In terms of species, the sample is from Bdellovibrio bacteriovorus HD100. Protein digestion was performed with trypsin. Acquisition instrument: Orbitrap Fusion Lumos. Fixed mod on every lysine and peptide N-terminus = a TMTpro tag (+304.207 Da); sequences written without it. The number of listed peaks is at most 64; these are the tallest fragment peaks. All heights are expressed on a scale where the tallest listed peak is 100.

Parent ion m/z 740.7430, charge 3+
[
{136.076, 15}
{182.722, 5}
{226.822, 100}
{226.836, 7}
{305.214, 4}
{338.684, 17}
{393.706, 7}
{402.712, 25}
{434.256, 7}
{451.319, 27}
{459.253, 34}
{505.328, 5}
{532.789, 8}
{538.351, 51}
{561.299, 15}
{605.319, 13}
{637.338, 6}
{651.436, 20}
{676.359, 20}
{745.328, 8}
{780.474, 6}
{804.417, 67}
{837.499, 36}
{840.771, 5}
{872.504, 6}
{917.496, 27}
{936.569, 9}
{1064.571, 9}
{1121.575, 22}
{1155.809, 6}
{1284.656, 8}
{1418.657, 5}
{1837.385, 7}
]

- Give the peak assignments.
  451.319 = y1 +K | 538.351 = y2 +S | 651.436 = y3 +I | 780.474 = y4 +E | 837.499 = y5 +G | 936.569 = y6 +V | 434.256 = b1 +E | 605.319 = b3 +NG | 676.359 = b4 +A | 804.417 = b5 +Q | 917.496 = b6 +L | 1064.571 = b7 +F | 1284.656 = b9 +GY | 136.076 = immonium Y | 305.214 = cleaved tag

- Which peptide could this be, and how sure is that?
  ENGAQLFGYVGEISK
Confidence: near certain, 99%

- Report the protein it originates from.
  Penicillin-binding protein (Bd2460, Q6MKD9), residues 168 to 182.

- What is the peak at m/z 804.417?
  The peak at m/z 804.417 is b5: the first 5 residues (ENGAQ), charge 1+.